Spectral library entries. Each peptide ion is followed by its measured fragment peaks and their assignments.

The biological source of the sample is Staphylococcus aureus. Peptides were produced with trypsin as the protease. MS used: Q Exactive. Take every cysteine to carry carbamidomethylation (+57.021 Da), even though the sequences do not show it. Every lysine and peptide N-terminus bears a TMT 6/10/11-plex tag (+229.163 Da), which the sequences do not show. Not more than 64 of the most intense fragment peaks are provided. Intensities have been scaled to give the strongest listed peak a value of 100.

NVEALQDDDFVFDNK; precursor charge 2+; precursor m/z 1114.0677
120.0811|5 <imm F>, 158.1326|2,
173.1498|6, 175.1188|3,
175.1562|3, 176.1595|8,
186.1528|4, 188.1598|6,
229.1665|3, 230.1702|100 <cleaved tag>,
247.1968|4, 273.2119|3,
313.2437|4, 316.2182|8 <a1>,
343.2541|3, 344.2131|52 <b1>,
376.2757|25 <y1>, 415.2865|23 <a2>,
443.2816|30 <b2>, 473.2916|7 <y2-17>,
490.3186|79 <y2>, 544.3292|11 <a3>,
572.3243|62 <b3>, 602.3718|5,
605.3455|17 <y3>, 615.3668|6 <a4>,
643.3607|51 <b4>, 713.4421|4,
715.4540|4, 716.4120|12,
728.4503|5 <a5>, 731.4052|10,
752.4133|28 <y4>, 756.4455|24 <b5>,
773.4692|3, 801.5020|4,
829.4984|18, 851.4802|9 <y5>,
884.5023|13 <b6>, 942.5798|10,
982.5035|3 <b7-17>, 998.5511|18 <y6>,
1228.6040|9 <y8>, 1229.5914|23 <b9>,
1259.7031|2, 1343.6356|6 <y9>,
1376.6526|7 <b10>, 1454.6625|4 <y10-17>,
1471.6830|4 <y10>, 1475.7164|4 <b11>,
1584.7605|3 <y11>, 1585.7775|6,
1655.8059|3 <y12>, 1656.8162|7,
1737.8147|4 <b13>, 1738.8176|9 <b13 iso1>,
1785.8667|5, 1852.8420|3,
2070.0027|6, 2071.9915|3,
2073.0210|5, 2073.9875|3,
2192.1162|3, 2210.1177|9
Conf.: 99%